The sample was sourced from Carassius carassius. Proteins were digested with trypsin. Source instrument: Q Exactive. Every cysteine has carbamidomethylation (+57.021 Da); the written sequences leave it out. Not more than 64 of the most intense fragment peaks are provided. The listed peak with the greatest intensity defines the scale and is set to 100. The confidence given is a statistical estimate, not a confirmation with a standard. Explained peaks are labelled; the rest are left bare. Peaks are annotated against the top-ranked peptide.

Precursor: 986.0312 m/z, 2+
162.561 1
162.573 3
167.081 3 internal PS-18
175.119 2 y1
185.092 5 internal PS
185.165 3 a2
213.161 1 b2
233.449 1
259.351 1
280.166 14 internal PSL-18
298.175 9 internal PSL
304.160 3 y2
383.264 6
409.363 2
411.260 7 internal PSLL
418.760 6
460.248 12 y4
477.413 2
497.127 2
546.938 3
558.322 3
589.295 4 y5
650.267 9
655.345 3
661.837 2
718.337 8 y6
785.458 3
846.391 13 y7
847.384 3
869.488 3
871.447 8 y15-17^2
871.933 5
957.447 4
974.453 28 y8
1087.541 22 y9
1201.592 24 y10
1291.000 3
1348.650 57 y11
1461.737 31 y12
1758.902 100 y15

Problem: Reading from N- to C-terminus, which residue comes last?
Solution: That is arginine (R).

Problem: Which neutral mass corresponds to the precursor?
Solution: A neutral mass of 1970.048 Da follows from (m/z − 1.00728) × 2.

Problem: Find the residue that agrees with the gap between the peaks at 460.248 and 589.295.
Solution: The interval measures 129.047 and matches glutamate (E), residue mass 129.043.

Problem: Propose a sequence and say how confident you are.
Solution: IVPSLLFNLQQEEGVER
Probability correct: 99%
Competing matches: none

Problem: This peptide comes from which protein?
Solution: Protein EFR3 homolog B-like isoform X1 (LOC113060633, A0A6P6LLU4, Carassius auratus), residues 227 to 243.